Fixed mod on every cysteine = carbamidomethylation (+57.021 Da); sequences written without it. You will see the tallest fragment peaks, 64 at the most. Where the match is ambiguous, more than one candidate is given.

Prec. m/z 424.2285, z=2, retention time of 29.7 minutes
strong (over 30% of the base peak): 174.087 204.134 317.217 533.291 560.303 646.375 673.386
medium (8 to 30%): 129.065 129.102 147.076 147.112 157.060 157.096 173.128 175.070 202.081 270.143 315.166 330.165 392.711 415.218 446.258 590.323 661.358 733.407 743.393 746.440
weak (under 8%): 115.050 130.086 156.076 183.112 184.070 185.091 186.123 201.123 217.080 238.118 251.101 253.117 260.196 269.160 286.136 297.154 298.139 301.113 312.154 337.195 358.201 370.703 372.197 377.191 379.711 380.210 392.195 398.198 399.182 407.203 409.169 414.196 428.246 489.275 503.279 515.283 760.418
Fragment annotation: 147.112 = y1; 204.134 = y2; 317.217 = y3; 446.258 = y4; 533.291 = y5; 646.375 = y6; 733.407 = y7; 202.081 = b2; 315.166 = b3; 129.102 = y1-H2O; 130.086 = y1-NH3; 186.123 = y2-H2O; 428.246 = y4-H2O; 515.283 = y5-H2O; 358.201 = y7-H2O(2+); 184.070 = b2-H2O; 297.154 = b3-H2O; 298.139 = b3-NH3; 174.087 = a2; 173.128 = internal SL-CO; 183.112 = internal SL-H2O; 201.123 = internal SL; 217.080 = internal SE; 312.154 = internal LSE-H2O; 330.165 = internal LSE
Matches:
1. NSLSEIGK	very strong
Chemical formula: C35H62N10O14
Precursor error: -2.7 ppm
Cleavages seen: 7 of 7
Organism: Homo sapiens
Observed mass: 846.442 Da
Stretches of unproven order: none

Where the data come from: Organism(s): Homo sapiens. For digestion, trypsin was used. Peptides were fragmented with HCD.